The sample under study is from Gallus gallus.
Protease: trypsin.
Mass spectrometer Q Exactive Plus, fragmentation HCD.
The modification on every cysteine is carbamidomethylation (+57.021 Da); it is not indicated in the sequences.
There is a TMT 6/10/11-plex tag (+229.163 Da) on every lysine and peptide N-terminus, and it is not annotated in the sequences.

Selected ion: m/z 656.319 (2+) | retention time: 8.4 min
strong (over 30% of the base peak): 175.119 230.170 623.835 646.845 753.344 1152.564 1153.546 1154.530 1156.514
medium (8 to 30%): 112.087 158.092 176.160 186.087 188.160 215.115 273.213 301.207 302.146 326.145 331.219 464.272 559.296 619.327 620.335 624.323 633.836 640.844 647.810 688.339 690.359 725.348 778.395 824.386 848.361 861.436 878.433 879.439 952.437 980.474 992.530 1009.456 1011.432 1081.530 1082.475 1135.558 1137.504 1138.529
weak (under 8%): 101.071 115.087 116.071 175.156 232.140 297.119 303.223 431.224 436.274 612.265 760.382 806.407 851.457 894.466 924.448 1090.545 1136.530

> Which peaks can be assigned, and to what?
101.071 is Imm-Q, 112.087 is Imm-R-NH3, 158.092 is y1-NH3, 175.119 is y1, 230.170 is intact tag, 273.213 is a1, 301.207 is b1, 436.274 is a2, 464.272 is b2, 559.296 is y5, 647.810 is precursor-NH3^2, 688.339 is y6, 725.348 is a4, 753.344 is b4, 824.386 is b5, 848.361 is y7, 924.448 is a6, 952.437 is b6, 1009.456 is b7, 1011.432 is y8, 1137.504 is b8

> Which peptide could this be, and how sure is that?
AYCEAQGQR [high]

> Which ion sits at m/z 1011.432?
Identity of m/z 1011.432: y8 - the last 8 residues (YCEAQGQR), charge 1+.